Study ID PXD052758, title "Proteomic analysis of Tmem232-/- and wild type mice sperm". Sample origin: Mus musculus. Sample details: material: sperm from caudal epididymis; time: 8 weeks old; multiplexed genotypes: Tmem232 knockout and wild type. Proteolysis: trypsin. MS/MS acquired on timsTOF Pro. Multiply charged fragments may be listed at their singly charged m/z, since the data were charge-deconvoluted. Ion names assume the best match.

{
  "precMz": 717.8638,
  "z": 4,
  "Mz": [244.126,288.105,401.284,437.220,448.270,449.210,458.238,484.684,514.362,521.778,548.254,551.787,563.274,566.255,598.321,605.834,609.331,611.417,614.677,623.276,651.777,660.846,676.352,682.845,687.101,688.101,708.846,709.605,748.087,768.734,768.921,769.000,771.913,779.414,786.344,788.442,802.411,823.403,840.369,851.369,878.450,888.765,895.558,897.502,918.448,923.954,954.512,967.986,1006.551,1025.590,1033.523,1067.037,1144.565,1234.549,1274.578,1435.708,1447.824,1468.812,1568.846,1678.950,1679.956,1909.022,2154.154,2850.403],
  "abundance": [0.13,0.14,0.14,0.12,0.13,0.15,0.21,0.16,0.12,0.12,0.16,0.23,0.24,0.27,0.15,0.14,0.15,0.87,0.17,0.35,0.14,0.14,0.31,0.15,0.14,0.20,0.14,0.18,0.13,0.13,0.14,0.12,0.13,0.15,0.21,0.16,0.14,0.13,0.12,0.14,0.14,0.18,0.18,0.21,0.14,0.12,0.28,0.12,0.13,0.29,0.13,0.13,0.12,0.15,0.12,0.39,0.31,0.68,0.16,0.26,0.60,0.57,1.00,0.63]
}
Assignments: y5 at 563.274; y6 at 676.352; y18++ at 1067.037; b5 at 566.255; b6 at 623.276; y4-H2O at 458.238; y8-NH3 at 918.448; b5-H2O at 548.254; b11-H2O at 1274.578; b14-NH3++ at 823.403; b20-H2O++ at 1144.565
Candidate: ELGEHGLYEYTELKTVAMQISQKNS 0.60